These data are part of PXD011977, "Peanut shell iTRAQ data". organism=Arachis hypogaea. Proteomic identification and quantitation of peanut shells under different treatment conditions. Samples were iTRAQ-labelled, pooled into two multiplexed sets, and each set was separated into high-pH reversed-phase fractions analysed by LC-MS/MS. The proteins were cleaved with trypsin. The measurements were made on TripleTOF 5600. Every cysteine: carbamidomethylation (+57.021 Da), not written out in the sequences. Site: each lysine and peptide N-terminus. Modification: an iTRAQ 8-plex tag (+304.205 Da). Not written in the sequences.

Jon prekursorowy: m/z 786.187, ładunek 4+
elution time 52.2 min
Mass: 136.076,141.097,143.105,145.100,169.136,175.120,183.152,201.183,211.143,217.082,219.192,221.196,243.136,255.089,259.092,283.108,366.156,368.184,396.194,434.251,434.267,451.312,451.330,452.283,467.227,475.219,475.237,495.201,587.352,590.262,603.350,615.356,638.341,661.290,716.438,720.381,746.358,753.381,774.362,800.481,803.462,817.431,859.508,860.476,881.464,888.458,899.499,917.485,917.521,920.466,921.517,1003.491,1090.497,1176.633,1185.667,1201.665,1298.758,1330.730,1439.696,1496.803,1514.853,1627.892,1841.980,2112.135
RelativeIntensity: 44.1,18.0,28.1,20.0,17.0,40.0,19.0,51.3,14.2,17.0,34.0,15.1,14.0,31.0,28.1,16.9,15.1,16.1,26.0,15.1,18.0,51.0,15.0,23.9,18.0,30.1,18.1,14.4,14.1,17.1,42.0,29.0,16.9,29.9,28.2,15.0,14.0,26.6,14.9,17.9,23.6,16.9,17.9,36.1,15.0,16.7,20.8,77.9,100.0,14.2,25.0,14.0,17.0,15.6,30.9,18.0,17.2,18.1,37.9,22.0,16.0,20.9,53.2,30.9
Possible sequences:
  EGFN[Deamidated]KIESLVDVGGGLGGSLSEIVR | confident, 98%
Calculated monoisotopic mass: 3140.7179 Da
Matched intensity: 36%
Bond coverage: 16 of 24
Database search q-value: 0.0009
Source protein: O-methyltransferase domain-containing protein (Ahy_B08g093550, A0A444Y6D7)
Protein positions: 269-293
Taxon: Arachis hypogaea
Stretches of unproven order: G2-F3, E7-S8, V10-D11, S21-V24
Matched peaks: 917.521 (y9), 1841.980 (b11), 603.350 (y5), 175.120 (y1), 860.476 (y8), 1185.667 (b5), 2112.135 (b15), 716.438 (y6), 753.381 (b4), 921.517 (b11²⁺), 803.462 (y7), 1496.803 (b8-H2O), 1627.892 (b9), 899.499 (y9-H2O), 1201.665 (y13), 1298.758 (b6), 638.341 (b3), 1514.853 (b8), 434.251 (b1)